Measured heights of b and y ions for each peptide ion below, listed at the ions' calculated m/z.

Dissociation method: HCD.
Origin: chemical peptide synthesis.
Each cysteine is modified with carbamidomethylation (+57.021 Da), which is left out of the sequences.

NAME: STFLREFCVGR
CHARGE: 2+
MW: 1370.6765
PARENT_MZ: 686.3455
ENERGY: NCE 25
mz	int	ion
175.119	1.000	y1
189.087	0.185	b2
232.140	0.307	y2
331.209	0.211	y3
336.155	0.365	b3
449.239	0.139	b4
462.229	0.172	y7^2
491.239	0.348	y4
518.771	0.135	y8^2
592.306	0.134	y9^2
605.341	0.287	b5
638.308	0.975	y5
734.383	0.562	b6
767.350	0.823	y6
881.452	0.287	b7
1041.482	0.335	b8
1140.551	0.492	b9
1197.572	0.704	b10

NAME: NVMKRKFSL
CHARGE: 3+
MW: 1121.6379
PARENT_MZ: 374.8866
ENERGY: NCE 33
mz	int	ion
132.102	0.321	y1
214.119	0.057	b2
219.134	0.245	y2
366.202	0.024	y3
452.763	0.029	b7^2
455.271	1.000	y7^2
494.297	0.103	y4
504.805	0.205	y8^2
650.398	0.180	y5
778.493	0.307	y6
909.534	0.155	y7

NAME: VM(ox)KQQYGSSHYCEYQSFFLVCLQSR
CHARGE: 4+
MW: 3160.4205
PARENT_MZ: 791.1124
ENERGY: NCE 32
mz	int	ion
175.119	0.096	y1
247.111	0.077	b2
262.151	0.154	y2
332.166	0.111	y5^2
375.206	0.020	b3
381.700	0.077	y6^2
390.210	0.241	y3
438.242	0.018	y7^2
503.294	0.329	y4
538.894	0.054	b13^3
593.248	0.020	b14^3
631.323	0.037	b5
635.935	0.033	b15^3
663.324	1.000	y5
664.945	0.039	b16^3
743.316	0.045	b12^2
762.393	0.887	y6
794.387	0.025	b6
807.837	0.236	b13^2
875.477	0.435	y7
889.369	0.149	b14^2
953.398	0.109	b15^2
996.914	0.143	b16^2
1022.545	0.291	y8
1070.449	0.113	b17^2
1143.983	0.048	b18^2
1169.614	0.037	y9
1200.525	0.022	b19^2
1256.646	0.065	y10

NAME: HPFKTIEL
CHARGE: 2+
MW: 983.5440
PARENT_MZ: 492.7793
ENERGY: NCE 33
mz	int	ion
132.102	0.499	y1
235.119	1.000	b2
261.145	0.168	y2
306.169	0.070	b5^2
362.711	0.079	b6^2
374.229	0.112	y3
382.187	0.127	b3
424.250	0.443	y7^2
427.232	0.243	b7^2
475.276	0.168	y4
510.282	0.075	b4
603.371	0.246	y5
611.330	0.125	b5
724.414	0.156	b6
750.440	0.240	y6
847.492	0.650	y7
853.457	0.123	b7

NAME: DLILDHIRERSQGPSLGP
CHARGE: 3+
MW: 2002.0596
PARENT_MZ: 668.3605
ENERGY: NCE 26
mz	int	ion
116.071	0.611	y1
173.092	0.930	y2
229.118	0.271	b2
286.176	0.060	y3
342.202	0.123	b3
373.208	0.004	y4
455.286	0.016	b4
470.261	0.011	y5
527.282	0.013	y6
553.304	0.005	b9^2
592.313	0.164	y11^2
631.354	0.042	b10^2
648.855	0.025	y12^2
674.870	0.007	b11^2
707.372	0.007	b6
717.384	0.127	y13^2
738.900	0.033	b12^2
767.410	0.040	b13^2
774.898	0.216	y14^2
815.937	0.016	b14^2
831.440	0.688	y15^2
859.453	0.287	b15^2
887.982	0.506	y16^2
898.474	0.011	y9
915.995	1.000	b16^2
944.505	0.794	b17^2
944.524	0.794	y17^2

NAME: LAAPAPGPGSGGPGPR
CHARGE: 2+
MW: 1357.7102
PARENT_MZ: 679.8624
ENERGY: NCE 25
mz	int	ion
175.119	0.034	y1
185.128	0.129	b2
256.166	0.108	b3
272.172	0.021	y2
353.218	0.080	b4
391.201	0.021	y9^2
424.255	0.190	b5
468.238	0.692	y11^2
503.757	0.039	y12^2
552.283	1.000	y13^2
587.802	0.425	y14^2
781.395	0.092	y9
838.417	0.047	y10
935.469	0.497	y11
1006.506	0.046	y12
1103.559	0.125	y13

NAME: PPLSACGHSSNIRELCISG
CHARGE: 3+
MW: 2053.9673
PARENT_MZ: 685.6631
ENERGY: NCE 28
mz	int	ion
163.071	0.559	y2
195.113	0.062	b2
276.155	0.055	y3
308.197	0.043	b3
410.692	0.207	b8^2
436.186	0.033	y4
454.208	0.104	b9^2
531.274	0.061	y9^2
549.270	0.032	y5
554.746	0.058	b11^2
611.288	0.040	b12^2
626.297	0.059	b6
683.318	0.059	b7
689.338	0.051	b13^2
753.860	0.098	b14^2
795.362	0.026	y14^2
810.402	0.204	b15^2
820.377	0.062	b8
830.880	0.026	y15^2
834.414	0.057	y7
874.396	0.139	y16^2
890.417	1.000	b16^2
930.938	0.064	y17^2
946.959	0.343	b17^2
979.465	0.308	y18^2
1061.541	0.065	y9
1148.573	0.081	y10
1235.605	0.121	y11

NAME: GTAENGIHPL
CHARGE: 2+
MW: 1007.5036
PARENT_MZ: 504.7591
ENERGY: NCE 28
mz	int	ion
132.102	0.323	y1
159.076	0.397	b2
229.155	0.422	y2
230.114	0.041	b3
325.685	0.072	y6^2
366.214	0.540	y3
425.725	0.090	y8^2
479.298	0.067	y4
536.319	0.513	y5
643.305	0.092	b7
650.362	1.000	y6
779.405	0.708	y7
850.442	0.838	y8
877.416	0.128	b9

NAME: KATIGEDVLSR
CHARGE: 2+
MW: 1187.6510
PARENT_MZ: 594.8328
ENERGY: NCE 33
mz	int	ion
175.119	0.124	y1
200.139	0.294	b2
262.151	0.054	y2
301.187	0.126	b3
375.235	0.064	y3
414.271	0.097	b4
444.743	0.015	y8^2
471.293	0.014	b5
474.303	0.342	y4
495.267	0.008	y9^2
530.785	0.003	y10^2
589.330	0.170	y5
600.335	0.020	b6
715.362	0.048	b7
718.373	0.109	y6
775.394	1.000	y7
814.430	0.025	b8
888.479	0.387	y8
927.515	0.014	b9
989.526	0.725	y9
1014.547	0.006	b10
1060.563	0.557	y10

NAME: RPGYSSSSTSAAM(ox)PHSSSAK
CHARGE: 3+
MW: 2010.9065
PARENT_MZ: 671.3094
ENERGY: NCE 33
mz	int	ion
147.113	0.124	y1
308.656	0.082	y6^2
357.182	0.240	y7^2
430.700	0.086	y8^2
466.219	0.121	y9^2
479.246	0.220	y5
505.731	0.098	b10^2
541.249	0.182	b11^2
545.253	0.110	y11^2
576.768	0.254	b12^2
713.358	1.000	y7
735.342	0.091	b7
822.374	0.103	b8
860.393	0.236	y8
923.422	0.144	b9
931.430	0.226	y9
1002.467	0.151	y10
1081.491	0.158	b11
1152.528	0.231	b12